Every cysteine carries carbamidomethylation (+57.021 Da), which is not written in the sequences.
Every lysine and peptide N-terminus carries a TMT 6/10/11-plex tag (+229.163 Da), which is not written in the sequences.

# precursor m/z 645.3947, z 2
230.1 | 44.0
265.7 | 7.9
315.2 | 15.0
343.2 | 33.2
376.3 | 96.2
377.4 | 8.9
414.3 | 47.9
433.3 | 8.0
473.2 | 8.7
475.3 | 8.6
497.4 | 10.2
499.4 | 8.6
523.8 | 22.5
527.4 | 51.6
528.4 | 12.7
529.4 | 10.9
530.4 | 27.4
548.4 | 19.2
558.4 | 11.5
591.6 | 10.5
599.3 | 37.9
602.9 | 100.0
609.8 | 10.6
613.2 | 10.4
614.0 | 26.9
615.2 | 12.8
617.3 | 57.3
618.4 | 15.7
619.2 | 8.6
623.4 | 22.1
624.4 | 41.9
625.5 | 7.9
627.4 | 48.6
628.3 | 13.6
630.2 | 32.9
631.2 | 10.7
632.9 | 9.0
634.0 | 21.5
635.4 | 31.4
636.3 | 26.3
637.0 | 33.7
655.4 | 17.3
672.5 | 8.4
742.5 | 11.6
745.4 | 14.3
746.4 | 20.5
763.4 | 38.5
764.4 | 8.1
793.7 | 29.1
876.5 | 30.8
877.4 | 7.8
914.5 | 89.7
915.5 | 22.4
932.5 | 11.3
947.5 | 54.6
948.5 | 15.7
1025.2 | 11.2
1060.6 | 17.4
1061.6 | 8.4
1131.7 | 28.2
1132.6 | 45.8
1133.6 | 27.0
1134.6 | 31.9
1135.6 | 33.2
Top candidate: LAIQSGDK
Conf.: 99%
Modifications: only the fixed ones
Elemental formula: C51[13C]8H102N12[15N]2O17
Calculated mass: 1288.7756 Da
Explained intensity: 41%
Bond coverage: 6 of 7
Measured neutral mass: 1288.775 Da
Specificity: one end was not made by the enzyme
Assigned peaks:
ion	m/z
a1	315.2
b1	343.2
y1	376.3
y1 isotope	377.4
b2	414.3
y2-H2O	473.2
a3	499.4
b3	527.4
b3 isotope	528.4
y3	548.4
y4	635.4
b4	655.4
b5	742.5
y5-H2O	745.4
y5-NH3	746.4
y5	763.4
y5 isotope	764.4
y6	876.5
y6 isotope	877.4
b7	914.5
b7 isotope	915.5
y7	947.5
y7 isotope	948.5

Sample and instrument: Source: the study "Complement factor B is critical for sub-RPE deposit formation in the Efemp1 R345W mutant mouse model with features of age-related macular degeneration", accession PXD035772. Sampled organism(s): Mus musculus. The peptides come from proteins digested with trypsin. How were the spectra acquired? On Orbitrap Fusion Lumos, using CID. Fragments were measured at unit resolution, so match them within 0.5 m/z.